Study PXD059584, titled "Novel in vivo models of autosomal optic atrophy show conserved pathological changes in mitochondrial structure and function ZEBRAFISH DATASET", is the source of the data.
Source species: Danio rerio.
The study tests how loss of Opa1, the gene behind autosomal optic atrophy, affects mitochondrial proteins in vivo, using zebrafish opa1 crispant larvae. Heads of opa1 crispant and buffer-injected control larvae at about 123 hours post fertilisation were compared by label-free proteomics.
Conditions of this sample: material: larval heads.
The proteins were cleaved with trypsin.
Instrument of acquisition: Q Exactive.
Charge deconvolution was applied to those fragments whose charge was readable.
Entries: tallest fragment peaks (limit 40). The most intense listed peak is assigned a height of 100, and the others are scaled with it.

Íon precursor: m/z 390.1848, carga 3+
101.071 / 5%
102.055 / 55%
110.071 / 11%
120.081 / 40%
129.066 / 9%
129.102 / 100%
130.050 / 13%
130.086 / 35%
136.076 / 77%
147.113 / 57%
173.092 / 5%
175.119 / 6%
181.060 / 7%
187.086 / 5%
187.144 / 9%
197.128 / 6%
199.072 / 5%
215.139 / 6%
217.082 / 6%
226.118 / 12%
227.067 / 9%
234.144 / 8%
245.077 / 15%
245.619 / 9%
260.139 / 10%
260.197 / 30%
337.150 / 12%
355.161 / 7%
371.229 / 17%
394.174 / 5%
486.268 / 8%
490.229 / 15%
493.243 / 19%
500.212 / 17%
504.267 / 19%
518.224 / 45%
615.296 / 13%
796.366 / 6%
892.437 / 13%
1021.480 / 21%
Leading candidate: EDKYEDEIK (confidence 99%)
Elemental formula: C50H77N11O21 | Intensity explained: 67% | Bonds covered: 5 of 8 | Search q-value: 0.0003 | From protein: Tropomyosin 4b isoform X2 (tpm4b, A0AC58GFD8) | Protein positions: 218-226 | Species: Danio rerio
Peak labels: 102.055: a1 | 129.102: y1-H2O | 130.086: y1-NH3 | 136.076: immonium Y | 147.113: y1 | 217.082: a2 | 227.067: b2-H2O | 245.077: b2 | 260.197: y2 | 355.161: b3-H2O | 371.229: y3-H2O | 504.267: y4 | 518.224: b4-H2O | 615.296: y5-H2O | 796.366: y6 | 1021.480: y8-H2O